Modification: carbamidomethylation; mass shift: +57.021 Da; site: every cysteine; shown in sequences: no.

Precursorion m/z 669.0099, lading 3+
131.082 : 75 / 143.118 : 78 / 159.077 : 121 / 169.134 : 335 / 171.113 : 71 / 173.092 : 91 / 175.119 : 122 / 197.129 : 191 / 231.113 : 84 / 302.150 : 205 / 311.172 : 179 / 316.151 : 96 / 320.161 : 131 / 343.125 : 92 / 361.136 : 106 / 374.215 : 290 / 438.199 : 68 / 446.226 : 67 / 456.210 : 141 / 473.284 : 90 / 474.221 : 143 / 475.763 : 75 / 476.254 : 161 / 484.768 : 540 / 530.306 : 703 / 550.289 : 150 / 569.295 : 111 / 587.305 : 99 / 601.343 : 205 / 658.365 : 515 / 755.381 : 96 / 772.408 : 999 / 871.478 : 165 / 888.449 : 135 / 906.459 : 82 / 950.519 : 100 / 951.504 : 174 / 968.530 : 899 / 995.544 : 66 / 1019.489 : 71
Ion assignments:
mz,ion
175.12,y1 +R
374.22,y3 +AQ
473.28,y4 +V
530.31,y5 +G
601.34,y6 +A
658.37,y7 +G
772.41,y8 +N
871.48,y9 +V
968.53,y10 +P
484.77,y10^2
550.29,y11^2 +M
159.08,b2 +GT
361.14,b4 +SD
474.22,b5 +L
587.31,b6 +L
906.46,b9 +FTA
755.38,y8-17
951.50,y10-17
476.25,y10-17^2
343.13,b4-18
456.21,b5-18
569.30,b6-18
888.45,b9-18
1019.49,b10-18
131.08,a2
446.23,a5
143.12,internal VA-28
169.13,internal PV-28
171.11,internal VA
173.09,internal TA
197.13,internal PV
302.15,internal FTA-18
311.17,internal PVN
316.15,internal SDL
320.16,internal FTA
Candidates:
* GTSDLLFTAMPVNGAGVAQR (99%)
PTMs: none | Monoisotopic mass: 2004.0099 Da | Matched intensity: 95% | Backbone bonds with an ion: 14 of 19 | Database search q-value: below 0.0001 | From protein: Porin (SMUL_3013, A0AA86DZD5)

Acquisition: Species listed for the study: Sulfurospirillum multivorans and Sulfurospirillum cavolei NBRC 109482. Recorded for this sample: material: cells; extract: crude extract, short SDS gel cleanup. Protein cleavage by trypsin. Note that the data were acquired on Orbitrap Fusion with HCD fragmentation.